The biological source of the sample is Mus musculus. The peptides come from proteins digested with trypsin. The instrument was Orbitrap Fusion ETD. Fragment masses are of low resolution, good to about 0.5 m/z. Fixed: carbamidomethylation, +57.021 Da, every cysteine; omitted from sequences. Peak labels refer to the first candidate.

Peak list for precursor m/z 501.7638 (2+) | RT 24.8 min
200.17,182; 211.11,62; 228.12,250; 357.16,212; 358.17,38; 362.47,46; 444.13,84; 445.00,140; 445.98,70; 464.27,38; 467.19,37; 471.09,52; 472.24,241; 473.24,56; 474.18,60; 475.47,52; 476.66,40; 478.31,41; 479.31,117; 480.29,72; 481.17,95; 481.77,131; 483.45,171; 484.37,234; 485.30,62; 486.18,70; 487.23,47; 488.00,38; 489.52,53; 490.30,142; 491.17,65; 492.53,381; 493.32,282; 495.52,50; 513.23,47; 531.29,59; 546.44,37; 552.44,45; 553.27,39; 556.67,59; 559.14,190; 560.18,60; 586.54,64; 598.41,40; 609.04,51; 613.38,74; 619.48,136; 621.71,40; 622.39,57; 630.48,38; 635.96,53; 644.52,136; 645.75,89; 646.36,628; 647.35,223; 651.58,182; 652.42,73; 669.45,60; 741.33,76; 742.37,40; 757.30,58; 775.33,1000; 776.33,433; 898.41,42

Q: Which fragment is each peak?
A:
472.24 → y4
559.14 → y5 +S
646.36 → y6 +S
775.33 → y7 +E
445.00 → y8++ +L
228.12 → b2 +NL
357.16 → b3 +E
444.13 → b4 +S
531.29 → b5 +S
741.33 → b7 +PL
757.30 → y7-H2O
211.11 → b2-NH3
513.23 → b5-H2O
200.17 → a2
492.53 → precursor-H2O++
473.24 → y4 13C
560.18 → y5 13C
647.35 → y6 13C
742.37 → b7 13C
776.33 → y7 13C

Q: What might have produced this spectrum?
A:
1. NLESSPLSR (confident, 99%)

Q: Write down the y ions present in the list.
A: y4, y5, y6, y7 and y8.

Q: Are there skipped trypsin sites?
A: Zero.